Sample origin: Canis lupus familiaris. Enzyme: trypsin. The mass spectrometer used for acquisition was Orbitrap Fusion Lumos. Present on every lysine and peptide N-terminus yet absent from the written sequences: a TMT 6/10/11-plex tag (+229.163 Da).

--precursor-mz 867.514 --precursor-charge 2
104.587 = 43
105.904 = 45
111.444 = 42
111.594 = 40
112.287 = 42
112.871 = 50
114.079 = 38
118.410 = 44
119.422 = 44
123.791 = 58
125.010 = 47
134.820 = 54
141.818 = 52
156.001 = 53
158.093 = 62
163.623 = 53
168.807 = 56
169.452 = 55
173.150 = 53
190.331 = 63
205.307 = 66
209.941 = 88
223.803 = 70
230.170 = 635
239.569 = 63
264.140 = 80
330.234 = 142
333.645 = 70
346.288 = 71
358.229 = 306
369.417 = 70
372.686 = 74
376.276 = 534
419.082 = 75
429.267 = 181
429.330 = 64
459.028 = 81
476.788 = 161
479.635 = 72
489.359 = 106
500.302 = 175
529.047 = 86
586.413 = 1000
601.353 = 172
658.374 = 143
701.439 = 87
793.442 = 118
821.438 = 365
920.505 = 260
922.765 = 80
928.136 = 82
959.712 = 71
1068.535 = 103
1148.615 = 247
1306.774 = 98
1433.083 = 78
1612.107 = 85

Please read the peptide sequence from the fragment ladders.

Precursor record: m/z 867.514 | charge 2+ | neutral mass 1733.013 Da.

y-ion series, C-terminus onward, starting at 19.018 (water plus a proton):
y1 376.276: +357.258 = K(+229.16)
y2 489.359: +113.083 = L/I
y3 586.413: +97.054 = P
y4 701.439: +115.026 = D
Between the last y ion and the whole peptide (MH+): 1032.58 = an unread stretch

Start at 1.007 (a proton) and follow the b series from the N-terminus:
b1 358.229: +357.222 = Q with the terminal +229.16
b2 429.267: +71.038 = A
b3 500.302: +71.035 = A
b4 601.353: +101.051 = T
b5 658.374: +57.021 = G
b6 821.438: +163.064 = Y
b7 920.505: +99.067 = V
b9 1148.615: +228.110 = a gap that fits D + L/I, or E + V, or M + P (order open)
Taking water and the last b ion from MH+ leaves 567.40 = an unread stretch

Given the precursor mass, the b ion at 920.505 and the y ion at 701.439 break bonds that are 113.08 apart: L/I

Assigned peptide QAATGYVIDPIK, theoretical mass 1733.013 Da. These steps cannot tell L from I.

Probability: 99%
Assigned peaks: cleaved tag = 230.170, a_1 = 330.234, b_1 = 358.229, y_1 = 376.276, b_2 = 429.267, y_2 = 489.359, b_3 = 500.302, y_3 = 586.413, b_4 = 601.353, b_5 = 658.374, y_4 = 701.439, a_6 = 793.442, b_6 = 821.438, b_7 = 920.505, b_9 = 1148.615